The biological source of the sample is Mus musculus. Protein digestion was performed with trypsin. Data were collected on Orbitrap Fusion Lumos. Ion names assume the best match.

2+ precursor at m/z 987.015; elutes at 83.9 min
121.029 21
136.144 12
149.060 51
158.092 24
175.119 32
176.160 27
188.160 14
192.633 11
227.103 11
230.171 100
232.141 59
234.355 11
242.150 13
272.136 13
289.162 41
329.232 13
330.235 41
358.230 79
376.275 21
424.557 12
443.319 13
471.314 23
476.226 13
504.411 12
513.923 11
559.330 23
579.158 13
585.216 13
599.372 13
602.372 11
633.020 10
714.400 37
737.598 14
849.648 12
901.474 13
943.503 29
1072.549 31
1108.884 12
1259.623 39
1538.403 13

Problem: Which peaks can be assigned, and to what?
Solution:
y(1) 175.119
y(2) 289.162
y(7) 901.474
y(10) 1259.623
b(1) 358.230
b(2) 471.314
b(3) 599.372
b(4) 714.400
b(6) 943.503
b(7) 1072.549
y(1)-NH3 158.092
y(2)-NH3 272.136
a(1) 330.235
a(2) 443.319
internal LQ 242.150
cleaved tag 230.171

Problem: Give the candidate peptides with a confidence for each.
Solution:
#1 [TMT6plex]-QLQDTQELLQEENR, 0.99

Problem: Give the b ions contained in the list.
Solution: b1, b2, b3, b4, b6 and b7.

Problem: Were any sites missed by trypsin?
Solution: Zero missed sites.